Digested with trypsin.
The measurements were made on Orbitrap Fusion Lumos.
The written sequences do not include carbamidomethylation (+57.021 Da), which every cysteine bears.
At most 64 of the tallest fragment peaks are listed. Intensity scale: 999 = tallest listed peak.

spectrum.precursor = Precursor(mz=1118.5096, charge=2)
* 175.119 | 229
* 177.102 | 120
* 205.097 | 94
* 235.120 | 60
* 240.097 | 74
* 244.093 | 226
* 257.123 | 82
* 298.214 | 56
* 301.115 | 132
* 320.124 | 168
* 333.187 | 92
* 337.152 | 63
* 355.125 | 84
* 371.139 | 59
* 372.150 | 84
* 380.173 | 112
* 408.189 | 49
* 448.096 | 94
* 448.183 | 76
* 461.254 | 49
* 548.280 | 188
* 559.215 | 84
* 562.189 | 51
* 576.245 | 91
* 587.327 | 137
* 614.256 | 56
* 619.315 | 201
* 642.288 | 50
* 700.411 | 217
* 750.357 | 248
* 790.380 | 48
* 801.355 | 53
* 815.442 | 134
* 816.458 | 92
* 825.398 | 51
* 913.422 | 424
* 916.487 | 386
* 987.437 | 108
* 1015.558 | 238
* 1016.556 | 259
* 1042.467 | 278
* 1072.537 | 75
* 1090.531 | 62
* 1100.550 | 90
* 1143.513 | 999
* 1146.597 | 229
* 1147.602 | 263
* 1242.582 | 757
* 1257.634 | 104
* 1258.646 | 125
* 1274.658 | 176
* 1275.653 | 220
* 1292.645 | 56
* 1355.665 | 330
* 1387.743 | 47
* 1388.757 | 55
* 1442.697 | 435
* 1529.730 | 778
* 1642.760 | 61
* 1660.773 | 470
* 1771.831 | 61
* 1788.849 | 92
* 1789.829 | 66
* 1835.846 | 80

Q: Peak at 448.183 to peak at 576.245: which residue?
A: Observed difference: 128.062. Matching residue: glutamine (Q). Residue mass: 128.059.

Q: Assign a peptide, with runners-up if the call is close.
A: GFDQQMSSLVTEYMASQGTR - firm, 99%

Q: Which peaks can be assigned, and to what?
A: 175.119 [y1] | 333.187 [y3] | 548.280 [y5] | 619.315 [y6] | 750.357 [y7] | 913.422 [y8] | 1042.467 [y9] | 1143.513 [y10] | 1242.582 [y11] | 1355.665 [y12] | 1442.697 [y13] | 1529.730 [y14] | 1660.773 [y15] | 1788.849 [y16] | 205.097 [b2] | 320.124 [b3] | 448.183 [b4] | 576.245 [b5] | 1642.760 [y15-H2O] | 559.215 [b5-NH3] | 177.102 [a2] | 244.093 [int DQ] | 257.123 [int QQ] | 372.150 [int DQQ]